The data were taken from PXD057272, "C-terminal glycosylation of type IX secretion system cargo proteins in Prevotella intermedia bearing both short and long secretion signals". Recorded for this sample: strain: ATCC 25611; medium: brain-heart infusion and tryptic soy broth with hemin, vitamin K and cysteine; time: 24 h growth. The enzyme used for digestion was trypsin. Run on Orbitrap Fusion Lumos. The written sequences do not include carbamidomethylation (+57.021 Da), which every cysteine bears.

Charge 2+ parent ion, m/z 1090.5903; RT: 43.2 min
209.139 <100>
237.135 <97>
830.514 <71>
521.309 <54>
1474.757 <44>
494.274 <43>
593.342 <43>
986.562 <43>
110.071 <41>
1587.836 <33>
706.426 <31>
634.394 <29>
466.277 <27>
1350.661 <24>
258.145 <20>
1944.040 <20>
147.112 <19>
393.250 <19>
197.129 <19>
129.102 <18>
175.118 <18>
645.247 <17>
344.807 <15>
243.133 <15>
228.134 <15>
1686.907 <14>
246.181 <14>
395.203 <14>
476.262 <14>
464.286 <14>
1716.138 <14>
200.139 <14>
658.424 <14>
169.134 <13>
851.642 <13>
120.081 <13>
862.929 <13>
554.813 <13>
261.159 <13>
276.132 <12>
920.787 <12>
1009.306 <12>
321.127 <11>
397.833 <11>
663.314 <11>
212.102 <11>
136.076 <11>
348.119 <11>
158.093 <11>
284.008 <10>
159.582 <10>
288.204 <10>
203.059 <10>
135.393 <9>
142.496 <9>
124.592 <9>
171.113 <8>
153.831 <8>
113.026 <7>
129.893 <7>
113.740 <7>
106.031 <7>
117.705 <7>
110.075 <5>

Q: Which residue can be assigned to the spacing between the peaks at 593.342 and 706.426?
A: Here the gap is 113.084, a match for leucine or isoleucine (L/I) with its residue mass of 113.084.

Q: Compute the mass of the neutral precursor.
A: The expression (m/z − 1.00728) × 2 evaluates to 2179.166 Da.

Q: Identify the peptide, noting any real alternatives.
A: HVTGVVISAEDNQPVIGAFVK
Confidence in the match: 0.99
Alternative assignments: none

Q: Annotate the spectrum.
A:
mz,ion
110.071,Imm-H
120.081,Imm-F
129.102,y1-H2O
147.112,y1
169.134,int(PV-CO)
171.113,int(IG)
197.129,int(PV)
209.139,a2
237.135,b2
246.181,y2
258.145,int(VTG)
276.132,int(GAF)
393.250,y3
395.203,b4
464.286,y4
466.277,a5
476.262,b5-H2O
494.274,b5
521.309,y5
593.342,b6
634.394,y6
706.426,b7
830.514,y8
1350.661,b13
1474.757,y14
1587.836,y15
1686.907,y16
1944.040,y19